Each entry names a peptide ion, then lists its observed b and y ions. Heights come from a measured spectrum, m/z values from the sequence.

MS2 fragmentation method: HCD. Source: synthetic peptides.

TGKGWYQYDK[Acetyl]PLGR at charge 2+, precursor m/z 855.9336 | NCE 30
159.076	1	b2
175.119	10	y1
232.140	15	y2
287.171	17	b3
344.193	27	b4
345.224	3	y3
442.277	58	y4
530.272	33	b5
591.301	1	y9++
612.383	83	y5
693.336	20	b6
712.852	1	y11++
727.410	26	y6
776.899	51	y12++
805.410	16	y13++
821.394	12	b7
890.473	52	y7
984.457	7	b8
1018.532	62	y8
1099.484	17	b9
1181.595	100	y9
1269.590	13	b10
1367.674	33	y10
1424.696	77	y11
1479.727	2	b12

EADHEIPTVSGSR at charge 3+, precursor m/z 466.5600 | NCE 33
175.119	12	y1
203.606	2	y4++
262.151	3	y2
319.172	20	y3
352.190	8	y7++
396.680	1	b7++
406.204	100	y4
453.173	8	b4
505.273	38	y5
582.215	35	b5
606.321	21	y6
695.299	35	b6
703.373	11	y7
893.400	3	b8

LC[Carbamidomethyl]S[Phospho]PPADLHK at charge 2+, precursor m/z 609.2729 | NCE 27
147.113	14	y1
274.122	47	b2
284.172	9	y2
340.690	3	y6++
389.216	27	y7++
397.256	15	y3
441.120	29	b3
472.716	3	y8++
512.283	4	y4
552.731	21	y9++
583.320	5	y5
680.373	30	y6
777.425	100	y7
821.290	4	b7
944.424	34	y8
1071.433	4	b9
1104.454	3	y9

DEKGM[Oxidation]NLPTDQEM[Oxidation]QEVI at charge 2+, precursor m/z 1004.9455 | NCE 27
132.102	2	y1
231.170	6	y2
360.213	2	y3
373.172	2	b3
430.193	3	b4
488.271	4	y4
577.229	9	b5
635.307	4	y5
687.796	3	b12++
691.272	10	b6
761.313	7	b13++
764.349	2	y6
804.356	100	b7
825.343	11	b14++
889.864	42	b15++
892.408	2	y7
901.408	2	b8
939.398	22	b16++
1002.456	9	b9
1117.483	10	b10
1205.535	43	y10
1245.542	4	b11
1374.584	5	b12
1521.620	1	b13

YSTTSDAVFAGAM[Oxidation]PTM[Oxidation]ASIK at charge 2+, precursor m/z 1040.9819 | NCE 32
147.113	10	y1
251.103	20	b2
260.197	7	y2
347.229	18	y3
352.150	4	b3
418.266	18	y4
453.198	3	b4
540.230	3	b5
565.301	13	y5
628.804	2	y12++
655.257	13	b6
666.349	4	y6
726.294	13	b7
763.402	100	y7
825.362	8	b8
972.431	4	b9
1038.496	56	y10
1043.468	2	b10
1100.490	1	b11
1109.533	40	y11
1171.527	1	b12
1256.601	54	y12
1355.670	13	y13
1426.707	5	y14
1541.734	4	y15
1628.766	3	y16